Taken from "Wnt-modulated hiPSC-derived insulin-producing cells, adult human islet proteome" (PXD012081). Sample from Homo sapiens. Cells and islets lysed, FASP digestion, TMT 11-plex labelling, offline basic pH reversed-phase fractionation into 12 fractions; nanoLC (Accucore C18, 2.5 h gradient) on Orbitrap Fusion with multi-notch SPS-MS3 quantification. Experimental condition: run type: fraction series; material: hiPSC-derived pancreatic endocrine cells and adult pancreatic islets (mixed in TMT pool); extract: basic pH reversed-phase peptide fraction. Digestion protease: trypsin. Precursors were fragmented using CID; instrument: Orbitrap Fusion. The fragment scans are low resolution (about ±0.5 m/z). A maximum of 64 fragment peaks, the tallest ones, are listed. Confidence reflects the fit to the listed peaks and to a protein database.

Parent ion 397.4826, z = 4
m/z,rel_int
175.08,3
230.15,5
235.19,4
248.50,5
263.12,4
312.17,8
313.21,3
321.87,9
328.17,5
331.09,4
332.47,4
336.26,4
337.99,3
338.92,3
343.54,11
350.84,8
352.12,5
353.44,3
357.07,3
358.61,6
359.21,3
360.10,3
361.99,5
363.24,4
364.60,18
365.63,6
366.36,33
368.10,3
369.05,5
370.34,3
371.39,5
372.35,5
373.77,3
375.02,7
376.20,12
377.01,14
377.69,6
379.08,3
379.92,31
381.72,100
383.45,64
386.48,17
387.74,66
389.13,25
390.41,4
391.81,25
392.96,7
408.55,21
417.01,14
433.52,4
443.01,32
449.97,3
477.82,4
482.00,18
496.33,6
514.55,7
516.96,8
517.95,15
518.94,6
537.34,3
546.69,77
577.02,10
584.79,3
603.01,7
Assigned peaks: b1 at 343.54, y3 at 383.45, b3++ at 408.55, b4++ at 482.00, b5++ at 546.69
Proposed sequence: [TMT6plex]-LK[TMT6plex]DM[Oxidation]ELAHR
Confidence: almost certain, 99%
Modified residues: a TMT 6/10/11-plex tag on the N-terminus, a TMT 6/10/11-plex tag on K2 and oxidation on M4; Precursor mass error: -0.2 ppm; Cleavages seen: 5 of 8; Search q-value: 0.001; Source protein: Rho guanine nucleotide exchange factor 11 (ARHGEF11, O15085); Protein's organism: Homo sapiens; Neutral mass: 1585.901 Da; Order taken from the database: K2-D3, A7-R9